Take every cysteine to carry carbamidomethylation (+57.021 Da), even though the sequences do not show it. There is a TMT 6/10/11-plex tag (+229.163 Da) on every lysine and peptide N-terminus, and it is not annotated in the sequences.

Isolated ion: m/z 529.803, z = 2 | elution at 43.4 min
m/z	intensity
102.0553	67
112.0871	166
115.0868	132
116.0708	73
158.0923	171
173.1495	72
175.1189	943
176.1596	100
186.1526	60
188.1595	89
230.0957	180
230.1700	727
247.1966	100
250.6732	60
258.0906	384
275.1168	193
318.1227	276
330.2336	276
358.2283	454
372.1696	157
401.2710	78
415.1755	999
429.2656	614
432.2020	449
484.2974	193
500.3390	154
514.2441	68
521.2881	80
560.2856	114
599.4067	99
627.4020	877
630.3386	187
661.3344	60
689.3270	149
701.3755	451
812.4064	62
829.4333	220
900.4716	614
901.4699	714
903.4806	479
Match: QAVVPCR, 90%
Calculated monoisotopic mass: 1057.5905 Da; Matched intensity: 67%; Cleavages seen: 4 of 6; Protein match: Platelet-derived growth factor receptor-like protein (Pdgfrl, Q6PE55); Position in protein: 191-197; Organism: Mus musculus; Order taken from the database: P5-C6
Fragment annotation:
102.0553	67	n/a
112.0871	166	imm R-17
115.0868	132	n/a
116.0708	73	n/a
158.0923	171	y1-17
173.1495	72	n/a
175.1189	943	y1
176.1596	100	n/a
186.1526	60	n/a
188.1595	89	n/a
230.0957	180	int PC-28
230.1700	727	whole tag
247.1966	100	n/a
250.6732	60	n/a
258.0906	384	int PC
275.1168	193	n/a
318.1227	276	y2-17
330.2336	276	a1
358.2283	454	b1
372.1696	157	n/a
401.2710	78	a2
415.1755	999	y3-17
429.2656	614	b2
432.2020	449	y3
484.2974	193	n/a
500.3390	154	a3
514.2441	68	y4-17
521.2881	80	p-17^2+
560.2856	114	n/a
599.4067	99	a4
627.4020	877	b4
630.3386	187	y5
661.3344	60	n/a
689.3270	149	n/a
701.3755	451	y6
812.4064	62	n/a
829.4333	220	n/a
900.4716	614	n/a
901.4699	714	n/a
903.4806	479	n/a

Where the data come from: The analysed material came from Mus musculus. Proteolysis: trypsin. Instrument = Q Exactive; fragmentation = HCD.